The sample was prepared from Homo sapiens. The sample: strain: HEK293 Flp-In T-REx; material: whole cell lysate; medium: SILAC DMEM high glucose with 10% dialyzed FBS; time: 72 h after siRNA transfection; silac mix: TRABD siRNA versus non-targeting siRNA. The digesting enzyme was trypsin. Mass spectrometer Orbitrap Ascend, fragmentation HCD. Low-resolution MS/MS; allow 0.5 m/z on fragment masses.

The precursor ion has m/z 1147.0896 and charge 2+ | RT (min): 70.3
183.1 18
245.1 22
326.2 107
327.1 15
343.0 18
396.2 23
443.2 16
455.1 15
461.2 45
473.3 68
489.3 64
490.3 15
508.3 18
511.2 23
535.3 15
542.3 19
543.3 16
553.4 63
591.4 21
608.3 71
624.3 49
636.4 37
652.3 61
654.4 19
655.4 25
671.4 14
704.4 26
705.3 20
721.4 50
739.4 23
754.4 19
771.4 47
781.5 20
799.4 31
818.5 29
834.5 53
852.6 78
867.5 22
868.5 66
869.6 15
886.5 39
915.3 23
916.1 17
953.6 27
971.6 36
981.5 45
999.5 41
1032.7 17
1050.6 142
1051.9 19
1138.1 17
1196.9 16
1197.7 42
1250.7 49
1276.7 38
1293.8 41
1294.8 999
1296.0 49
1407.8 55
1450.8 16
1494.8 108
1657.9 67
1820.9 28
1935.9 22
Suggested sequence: FPLDYYSIPFPTPTTPLTGR(+10.01)
Confidence: almost certain
Molecular formula: C104[13C]6H159N19[15N]4O30
Theoretical neutral mass: 2292.1706 Da
Error: -2.6 ppm
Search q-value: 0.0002
Taxon: Homo sapiens
Observed mass: 2292.165 Da
Fragment assignments: 245.1: b2; 326.2: y3-NH3; 473.3: b4; 553.4: y5; 608.3: a5; 654.4: y6; 704.4: y13^2; 771.4: a6; 799.4: b6; 834.5: y8-H2O; 852.6: y8; 868.5: b7-H2O; 869.6: b7-H2O+i; 886.5: b7; 953.6: y9; 971.6: a8; 981.5: b8-H2O; 999.5: b8; 1032.7: y10-H2O; 1050.6: y10; 1197.7: y11; 1276.7: y12-H2O; 1294.8: y12; 1407.8: y13; 1494.8: y14; 1657.9: y15; 1935.9: y17